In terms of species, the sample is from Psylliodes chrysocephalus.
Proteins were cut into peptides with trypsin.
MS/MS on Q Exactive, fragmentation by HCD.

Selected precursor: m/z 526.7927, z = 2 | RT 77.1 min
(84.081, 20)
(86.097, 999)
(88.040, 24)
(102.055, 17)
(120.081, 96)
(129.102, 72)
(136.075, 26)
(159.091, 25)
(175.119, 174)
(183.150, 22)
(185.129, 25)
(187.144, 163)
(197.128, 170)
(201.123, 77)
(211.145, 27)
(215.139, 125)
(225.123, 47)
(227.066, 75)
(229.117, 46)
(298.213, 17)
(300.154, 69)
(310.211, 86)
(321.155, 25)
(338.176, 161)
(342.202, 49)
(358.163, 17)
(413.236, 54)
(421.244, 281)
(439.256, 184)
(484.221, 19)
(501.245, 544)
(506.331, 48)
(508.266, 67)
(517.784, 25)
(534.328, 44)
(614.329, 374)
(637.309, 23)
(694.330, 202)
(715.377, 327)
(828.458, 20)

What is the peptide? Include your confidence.
(-17.03)-QLLTLYYR [high]

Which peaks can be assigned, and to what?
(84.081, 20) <none>
(86.097, 999) <Imm-L/I>
(88.040, 24) <none>
(102.055, 17) <none>
(120.081, 96) <none>
(129.102, 72) <none>
(136.075, 26) <Imm-Y>
(159.091, 25) <none>
(175.119, 174) <y1>
(183.150, 22) <none>
(185.129, 25) <none>
(187.144, 163) <internal LT-CO>
(197.128, 170) <a2>
(201.123, 77) <none>
(211.145, 27) <none>
(215.139, 125) <internal LT>
(225.123, 47) <b2>
(227.066, 75) <none>
(229.117, 46) <none>
(298.213, 17) <none>
(300.154, 69) <none>
(310.211, 86) <a3>
(321.155, 25) <y2-NH3>
(338.176, 161) <none>
(342.202, 49) <none>
(358.163, 17) <none>
(413.236, 54) <none>
(421.244, 281) <b4-H2O>
(439.256, 184) <b4>
(484.221, 19) <y3-NH3>
(501.245, 544) <y3>
(506.331, 48) <none>
(508.266, 67) <none>
(517.784, 25) <p-H2O(2+)>
(534.328, 44) <b5-H2O>
(614.329, 374) <y4>
(637.309, 23) <none>
(694.330, 202) <none>
(715.377, 327) <y5>
(828.458, 20) <y6>

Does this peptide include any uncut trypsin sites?
No, none.

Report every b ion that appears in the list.
b2 and b4.

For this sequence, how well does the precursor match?
We calculate m/z 526.7924, so the error is +0.6 ppm.